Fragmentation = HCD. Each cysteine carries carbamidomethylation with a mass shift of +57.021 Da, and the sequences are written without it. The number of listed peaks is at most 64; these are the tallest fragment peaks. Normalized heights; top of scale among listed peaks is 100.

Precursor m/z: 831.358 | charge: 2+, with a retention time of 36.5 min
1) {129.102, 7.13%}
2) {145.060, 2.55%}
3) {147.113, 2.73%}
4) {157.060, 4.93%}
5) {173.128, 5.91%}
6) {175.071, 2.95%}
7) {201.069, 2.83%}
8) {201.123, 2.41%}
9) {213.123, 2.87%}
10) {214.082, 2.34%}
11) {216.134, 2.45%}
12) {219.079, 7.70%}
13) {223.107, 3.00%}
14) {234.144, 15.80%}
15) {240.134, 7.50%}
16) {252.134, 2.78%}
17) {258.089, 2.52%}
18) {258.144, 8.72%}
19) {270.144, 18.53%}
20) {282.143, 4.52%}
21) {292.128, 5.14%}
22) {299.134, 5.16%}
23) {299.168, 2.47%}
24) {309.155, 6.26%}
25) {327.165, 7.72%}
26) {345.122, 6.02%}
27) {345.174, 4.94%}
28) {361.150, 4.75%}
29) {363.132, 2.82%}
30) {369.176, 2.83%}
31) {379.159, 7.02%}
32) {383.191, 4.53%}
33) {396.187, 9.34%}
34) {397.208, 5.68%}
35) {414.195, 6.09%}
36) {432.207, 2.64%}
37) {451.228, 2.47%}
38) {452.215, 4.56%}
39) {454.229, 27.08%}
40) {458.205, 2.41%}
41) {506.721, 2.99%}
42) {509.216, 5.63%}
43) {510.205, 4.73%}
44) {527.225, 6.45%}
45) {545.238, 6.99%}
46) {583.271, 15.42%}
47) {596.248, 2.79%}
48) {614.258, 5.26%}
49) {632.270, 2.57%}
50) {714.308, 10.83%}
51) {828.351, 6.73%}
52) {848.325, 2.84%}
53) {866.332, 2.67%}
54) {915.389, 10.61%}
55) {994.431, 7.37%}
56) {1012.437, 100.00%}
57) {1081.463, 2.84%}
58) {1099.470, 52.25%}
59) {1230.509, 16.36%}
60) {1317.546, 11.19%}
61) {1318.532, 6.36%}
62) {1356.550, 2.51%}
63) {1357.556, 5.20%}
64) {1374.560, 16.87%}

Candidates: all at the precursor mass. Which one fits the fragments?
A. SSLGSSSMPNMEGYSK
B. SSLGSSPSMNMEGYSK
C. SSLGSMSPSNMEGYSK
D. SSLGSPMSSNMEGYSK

Candidate C: SSLGSMSPSNMEGYSK. How many b and y ions does each candidate match? 13 for A, 13 for B, 17 for C and 15 for D.

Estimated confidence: secure
Ions assigned: 129.10 -> y1-H2O | 145.06 -> internal-GS | 147.11 -> y1 | 157.06 -> b2-H2O | 173.13 -> internal-SL-CO | 175.07 -> b2 | 201.07 -> internal-SM-H2O | 201.12 -> internal-SL | 216.13 -> y2-H2O | 219.08 -> internal-SM | 234.14 -> y2 | 240.13 -> internal-SLG-H2O | 258.14 -> internal-SLG | 270.14 -> b3-H2O | 299.13 -> internal-PSN | 327.17 -> b4-H2O | 345.17 -> b4 | 363.13 -> internal-GSMS | 397.21 -> y3 | 414.20 -> b5-H2O | 432.21 -> b5 | 454.23 -> y4 | 506.72 -> y9^2 | 545.24 -> b6-H2O | 583.27 -> y5 | 632.27 -> b7-H2O | 714.31 -> y6 | 828.35 -> y7 | 915.39 -> y8 | 994.43 -> y9-H2O | 1012.44 -> y9 | 1081.46 -> y10-H2O | 1099.47 -> y10 | 1230.51 -> y11 | 1317.55 -> y12 | 1356.55 -> y13-H2O | 1374.56 -> y13